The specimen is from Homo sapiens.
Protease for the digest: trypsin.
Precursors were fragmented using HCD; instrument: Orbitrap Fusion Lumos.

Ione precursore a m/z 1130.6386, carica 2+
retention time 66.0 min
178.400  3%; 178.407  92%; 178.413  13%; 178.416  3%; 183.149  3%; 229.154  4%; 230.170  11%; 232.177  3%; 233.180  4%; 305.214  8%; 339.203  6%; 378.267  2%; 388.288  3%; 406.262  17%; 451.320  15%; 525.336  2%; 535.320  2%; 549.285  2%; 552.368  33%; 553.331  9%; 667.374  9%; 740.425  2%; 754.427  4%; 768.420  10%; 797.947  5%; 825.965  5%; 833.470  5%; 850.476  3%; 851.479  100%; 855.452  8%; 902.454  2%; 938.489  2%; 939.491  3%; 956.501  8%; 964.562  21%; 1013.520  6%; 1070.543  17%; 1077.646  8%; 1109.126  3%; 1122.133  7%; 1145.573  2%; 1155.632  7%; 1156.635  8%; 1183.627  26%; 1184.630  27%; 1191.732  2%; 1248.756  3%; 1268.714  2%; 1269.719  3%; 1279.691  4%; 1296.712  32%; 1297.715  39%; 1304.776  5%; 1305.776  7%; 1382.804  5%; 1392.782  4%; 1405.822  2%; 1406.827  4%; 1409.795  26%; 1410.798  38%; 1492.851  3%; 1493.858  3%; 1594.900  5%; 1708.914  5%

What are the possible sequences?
{"(tmtpro)-TFNTSTGGLLLPSDTK(tmtpro)": "99%"}

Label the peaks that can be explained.
851.479 y5 | 1297.715 b10 iso1 | 1410.798 b11 iso1 | 552.368 y2 | 1296.712 b10 | 1184.630 b9 iso1 | 1183.627 b9 | 1409.795 b11 | 964.562 y6 | 1070.543 b8 | 406.262 b1 | 451.320 y1 | 768.420 b4 | 667.374 b3 | 553.331 b2 | 956.501 b6 | 1077.646 y7 | 855.452 b5 | 305.214 intact tag | 1156.635 a9 iso1 | 1155.632 a9 | 1122.133 parent-NH3++ | 1305.776 y10 iso1 | 1013.520 b7 | 1708.914 b14 | 1304.776 y10 | 833.470 y5-H2O | 754.427 y4 | 1279.691 b10-NH3 | 1269.719 a10 iso1 | 1493.858 y12 iso1 | 1492.851 y12 | 740.425 a4 | 525.336 a2 | 378.267 a1 | 1268.714 a10 | 938.489 b6-H2O | 535.320 b2-H2O | 1405.822 y11

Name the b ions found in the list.
b1, b2, b3, b4, b5, b6, b7, b8, b9, b10, b11 and b14.

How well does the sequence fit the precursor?
Taking 1130.6377 as the calculated m/z, the error equals +0.8 ppm.